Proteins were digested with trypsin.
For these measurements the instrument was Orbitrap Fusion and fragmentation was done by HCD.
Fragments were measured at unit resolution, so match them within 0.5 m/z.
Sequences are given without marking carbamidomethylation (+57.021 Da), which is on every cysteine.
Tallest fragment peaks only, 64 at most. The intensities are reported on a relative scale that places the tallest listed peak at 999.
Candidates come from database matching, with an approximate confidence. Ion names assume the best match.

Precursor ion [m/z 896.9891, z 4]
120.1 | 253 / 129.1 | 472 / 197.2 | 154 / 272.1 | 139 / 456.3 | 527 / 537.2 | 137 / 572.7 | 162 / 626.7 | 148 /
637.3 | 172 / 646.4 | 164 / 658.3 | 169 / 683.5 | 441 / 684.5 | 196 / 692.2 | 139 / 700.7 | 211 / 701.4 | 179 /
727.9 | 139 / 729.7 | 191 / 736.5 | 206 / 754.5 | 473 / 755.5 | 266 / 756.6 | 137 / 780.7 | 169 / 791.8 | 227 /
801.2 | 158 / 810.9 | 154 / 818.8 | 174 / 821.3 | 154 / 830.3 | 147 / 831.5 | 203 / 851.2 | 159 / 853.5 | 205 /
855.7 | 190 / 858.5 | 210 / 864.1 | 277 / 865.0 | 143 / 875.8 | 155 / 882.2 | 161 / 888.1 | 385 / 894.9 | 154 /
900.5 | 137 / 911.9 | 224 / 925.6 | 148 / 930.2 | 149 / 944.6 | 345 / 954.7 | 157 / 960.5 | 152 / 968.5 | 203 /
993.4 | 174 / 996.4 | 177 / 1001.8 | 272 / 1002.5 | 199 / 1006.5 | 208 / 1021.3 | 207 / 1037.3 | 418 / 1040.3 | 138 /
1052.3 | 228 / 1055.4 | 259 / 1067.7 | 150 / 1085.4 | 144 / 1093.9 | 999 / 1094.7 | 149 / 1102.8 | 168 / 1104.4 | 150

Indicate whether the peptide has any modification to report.
Nope.

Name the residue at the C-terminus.
The residue is lysine (K).

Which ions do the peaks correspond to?
y4 456.3
y7 +GGI 683.5
y8 +A 754.5
y9 +V 853.5
b8 831.5
b9 +E 960.5
b15++ 801.2
b19++ 1001.8
b20++ +A 1037.3
b21++ +L 1093.9
b25+++ 888.1
b27+++ +AV 944.6
y1-H2O 129.1
y8-H2O or b14++ 736.5
immonium F 120.1
y7 isotope 684.5
y8 isotope 755.5

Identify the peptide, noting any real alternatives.
AMLAHHGLELAQKAEESNAALKFEAAVAGGIPVIK, probability 0.99